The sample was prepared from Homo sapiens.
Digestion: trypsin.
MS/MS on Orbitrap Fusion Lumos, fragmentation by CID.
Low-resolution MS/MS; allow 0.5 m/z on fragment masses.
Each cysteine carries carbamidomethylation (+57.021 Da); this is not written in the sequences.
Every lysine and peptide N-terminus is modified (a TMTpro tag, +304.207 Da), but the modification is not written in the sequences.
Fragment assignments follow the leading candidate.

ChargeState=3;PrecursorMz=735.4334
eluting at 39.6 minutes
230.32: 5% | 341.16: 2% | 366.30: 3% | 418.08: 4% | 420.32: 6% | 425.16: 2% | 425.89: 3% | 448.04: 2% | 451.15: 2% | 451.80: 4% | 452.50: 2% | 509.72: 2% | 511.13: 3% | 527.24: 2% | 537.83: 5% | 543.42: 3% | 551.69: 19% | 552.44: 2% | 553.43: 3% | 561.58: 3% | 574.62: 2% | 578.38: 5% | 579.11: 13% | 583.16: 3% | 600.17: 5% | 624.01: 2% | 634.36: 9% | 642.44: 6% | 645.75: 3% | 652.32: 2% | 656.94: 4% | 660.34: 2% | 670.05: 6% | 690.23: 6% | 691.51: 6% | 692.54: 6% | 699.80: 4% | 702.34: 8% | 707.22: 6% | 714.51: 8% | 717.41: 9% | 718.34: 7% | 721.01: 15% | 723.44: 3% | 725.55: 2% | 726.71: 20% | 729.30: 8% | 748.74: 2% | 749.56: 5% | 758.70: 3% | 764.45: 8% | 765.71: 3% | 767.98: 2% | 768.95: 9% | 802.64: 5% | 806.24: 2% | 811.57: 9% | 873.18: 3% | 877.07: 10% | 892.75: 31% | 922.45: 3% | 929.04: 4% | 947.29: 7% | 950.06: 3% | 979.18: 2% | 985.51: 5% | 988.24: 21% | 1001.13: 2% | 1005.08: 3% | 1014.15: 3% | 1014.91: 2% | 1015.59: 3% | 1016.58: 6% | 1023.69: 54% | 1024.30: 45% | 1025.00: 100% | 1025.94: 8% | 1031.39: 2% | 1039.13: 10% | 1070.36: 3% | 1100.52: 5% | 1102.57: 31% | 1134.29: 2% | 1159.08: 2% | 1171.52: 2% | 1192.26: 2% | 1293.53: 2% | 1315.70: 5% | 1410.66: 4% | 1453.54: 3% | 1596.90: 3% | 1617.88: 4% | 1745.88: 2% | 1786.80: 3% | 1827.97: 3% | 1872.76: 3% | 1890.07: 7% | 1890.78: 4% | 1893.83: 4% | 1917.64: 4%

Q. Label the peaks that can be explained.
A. y1 +K at 451.15; y2 +Q at 579.11; y4 +GQ at 764.45; y9++ at 811.57; b1 +D at 420.32; b2 +Y at 583.16; b6++ at 656.94; b7++ +Q at 721.01; b8++ +G at 749.56; y7++ or b4++ at 551.69; y10++ or y5 at 892.75; y7 or b4 at 1102.57; prec-H2O+++ at 729.30

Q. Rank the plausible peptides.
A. DYSKPIQGQQK (very high)